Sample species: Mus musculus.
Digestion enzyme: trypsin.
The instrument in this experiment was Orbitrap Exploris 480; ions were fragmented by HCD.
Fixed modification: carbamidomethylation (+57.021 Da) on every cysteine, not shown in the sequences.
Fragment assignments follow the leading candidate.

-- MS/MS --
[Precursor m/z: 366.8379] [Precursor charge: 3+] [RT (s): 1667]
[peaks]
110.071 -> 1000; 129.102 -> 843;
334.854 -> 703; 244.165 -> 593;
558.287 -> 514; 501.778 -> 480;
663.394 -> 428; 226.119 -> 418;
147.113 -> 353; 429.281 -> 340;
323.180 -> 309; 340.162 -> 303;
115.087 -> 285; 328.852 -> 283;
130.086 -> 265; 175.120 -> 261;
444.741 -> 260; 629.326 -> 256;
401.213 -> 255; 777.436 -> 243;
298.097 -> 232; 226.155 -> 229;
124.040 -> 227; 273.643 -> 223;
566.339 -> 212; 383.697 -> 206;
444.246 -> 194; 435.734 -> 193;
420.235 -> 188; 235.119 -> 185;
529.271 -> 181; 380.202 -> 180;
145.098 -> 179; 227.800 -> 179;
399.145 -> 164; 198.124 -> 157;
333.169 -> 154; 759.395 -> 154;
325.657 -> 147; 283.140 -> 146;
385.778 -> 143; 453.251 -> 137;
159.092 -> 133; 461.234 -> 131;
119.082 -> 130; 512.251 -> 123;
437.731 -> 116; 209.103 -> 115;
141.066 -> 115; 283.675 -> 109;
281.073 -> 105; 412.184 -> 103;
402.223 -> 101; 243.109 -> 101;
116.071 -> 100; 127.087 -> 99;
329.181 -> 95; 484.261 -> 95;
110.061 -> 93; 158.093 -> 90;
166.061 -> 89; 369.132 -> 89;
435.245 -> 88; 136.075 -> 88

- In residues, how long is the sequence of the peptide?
  10 amino acid residues.

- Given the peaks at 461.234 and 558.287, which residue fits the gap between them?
  Observed difference: 97.053. Matching residue: proline (P). Residue mass: 97.053.

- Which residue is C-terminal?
  Lysine (K)

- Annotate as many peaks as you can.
  147.113 -> y1 +K; 461.234 -> y4 +GQE; 558.287 -> y5 +P; 629.326 -> y6 +A; 383.697 -> y7^2+ +H; 412.184 -> b8^2+; 129.102 -> y1-H2O; 130.086 -> y1-NH3; 145.098 -> a2; 226.119 -> APG internal; 283.140 -> PGQ internal; 369.132 -> CHA internal; 399.145 -> TCH internal; 110.071 -> H immonium

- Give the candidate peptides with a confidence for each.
  ATCHAPGQEK (high)

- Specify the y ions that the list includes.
  y1, y4, y5, y6 and y7.

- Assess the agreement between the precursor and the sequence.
  Error in ppm: -0.5 (calculated m/z 366.8381).

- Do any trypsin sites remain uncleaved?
  No.